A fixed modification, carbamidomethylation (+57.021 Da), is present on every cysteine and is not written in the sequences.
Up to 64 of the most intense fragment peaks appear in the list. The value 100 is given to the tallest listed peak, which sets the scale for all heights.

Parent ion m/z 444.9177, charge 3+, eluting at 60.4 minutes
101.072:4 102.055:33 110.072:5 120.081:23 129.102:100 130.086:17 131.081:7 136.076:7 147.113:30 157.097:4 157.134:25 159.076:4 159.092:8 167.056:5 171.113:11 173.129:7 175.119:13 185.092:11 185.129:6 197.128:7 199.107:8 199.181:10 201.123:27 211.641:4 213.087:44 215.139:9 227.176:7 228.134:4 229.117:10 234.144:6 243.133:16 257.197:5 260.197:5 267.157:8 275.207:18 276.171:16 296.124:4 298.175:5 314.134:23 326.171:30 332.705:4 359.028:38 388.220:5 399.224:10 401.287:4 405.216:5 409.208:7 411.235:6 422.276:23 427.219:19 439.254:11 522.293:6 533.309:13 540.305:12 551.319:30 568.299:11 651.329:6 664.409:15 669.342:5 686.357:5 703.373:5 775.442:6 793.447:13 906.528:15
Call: TPDILEIEFKK
How sure: 99%
Mods: none
Molecular formula: C62H101N13O19
Monoisotopic mass: 1331.7337 Da
Error: -1.8 ppm
Intensity explained: 62%
Cleavages seen: 10 of 10
Neutral mass: 1331.731 Da
Residues whose order the peaks leave open: none
Fragment ions: [(102.055, "immonium E"), (120.081, "immonium F"), (129.102, "y1-H2O"), (130.086, "y1-NH3"), (147.113, "y1"), (171.113, "a2"), (199.107, "b2"), (211.641, "y3(2+)"), (257.197, "y2-H2O"), (267.157, "y4-H2O(2+)"), (275.207, "y2"), (296.124, "b3-H2O"), (314.134, "b3"), (326.171, "int. PDI"), (332.705, "y5(2+)"), (388.220, "y6-H2O(2+)"), (399.224, "a4"), (405.216, "int. EFK"), (409.208, "b4-H2O"), (411.235, "y10(3+)"), (422.276, "y3"), (427.219, "b4"), (439.254, "int. PDIL"), (522.293, "b5-H2O"), (533.309, "y4-H2O"), (540.305, "b5"), (551.319, "y4"), (568.299, "int. PDILE"), (651.329, "b6-H2O"), (664.409, "y5"), (669.342, "b6"), (775.442, "y6-H2O"), (793.447, "y6"), (906.528, "y7")]

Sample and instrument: Sample source (organism): Homo sapiens. Sample conditions: material: liver tissue; method: LC-MS/MS, Q Exactive HF. Fragmentation by HCD.